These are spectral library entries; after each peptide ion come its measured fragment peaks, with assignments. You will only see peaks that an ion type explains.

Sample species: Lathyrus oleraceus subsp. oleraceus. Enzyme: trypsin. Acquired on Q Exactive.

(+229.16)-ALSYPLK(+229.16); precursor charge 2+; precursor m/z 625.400
136.08(5) Y immonium
230.17(100) intact tag
273.21(31) a1
301.21(65) b1
376.28(59) y1
386.30(18) a2
414.29(42) b2
473.33(12) a3
483.31(20) b3-18
489.36(11) y2
501.32(75) b3
586.41(99) y3
636.39(31) a4
646.37(17) b4-18
664.39(40) b4
749.47(21) y4
761.44(3) b5
836.51(17) y5
874.52(6) b6
949.59(7) y6
1249.79(60) parent
Confidence: very strong, 99%

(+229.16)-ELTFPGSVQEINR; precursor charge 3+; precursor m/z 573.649
120.08(100) F immonium
155.08(31) int. PG
158.09(9) y1-17
175.12(37) y1
224.10(33) int. PGS-18
228.13(12) int. VQ
230.17(31) intact tag
242.11(25) int. PGS
258.11(19) int. QE
272.14(28) y2-17
289.16(15) y2
331.22(29) a1
359.21(95) b1
402.25(35) y3
444.30(26) a2
472.30(98) b2
531.29(40) y4
545.35(23) a3
555.33(81) b3-18
641.34(21) y5-18
642.32(25) y5-17
659.35(63) y5
692.42(39) a4
702.40(28) b4-18
720.41(77) b4
758.42(18) y6
845.45(28) y7
885.44(12) y8-17
902.47(61) y8
943.51(13) b7-18
999.52(26) y9
Confidence: very strong, 99%

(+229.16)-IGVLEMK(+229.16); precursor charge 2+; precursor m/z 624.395
230.17(100) intact tag
315.26(14) a1
343.25(13) b1
376.28(24) y1
400.28(15) b2
471.35(9) a3
499.34(17) b3
507.32(9) y2
612.43(7) b4
636.36(8) y3
741.47(10) b5
749.44(4) y4
848.51(4) y5
905.53(6) y6
1247.78(22) parent
Confidence: very strong, 99%

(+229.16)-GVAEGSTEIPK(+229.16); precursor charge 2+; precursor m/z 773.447
230.17(90) intact tag
259.20(9) a1
287.19(34) b1
358.27(21) a2
376.28(25) y1
386.26(31) b2
429.30(5) a3
457.30(18) b3
473.33(100) y2
558.34(8) a4
586.34(27) b4
586.41(6) y3
615.37(4) a5
643.36(10) b5
702.40(5) a6
730.39(13) b6
813.43(8) b7-18
831.44(11) b7
932.48(17) a8
942.47(10) b8-18
960.48(62) b8
1045.57(6) a9
1073.57(18) b9
Confidence: very strong, 99%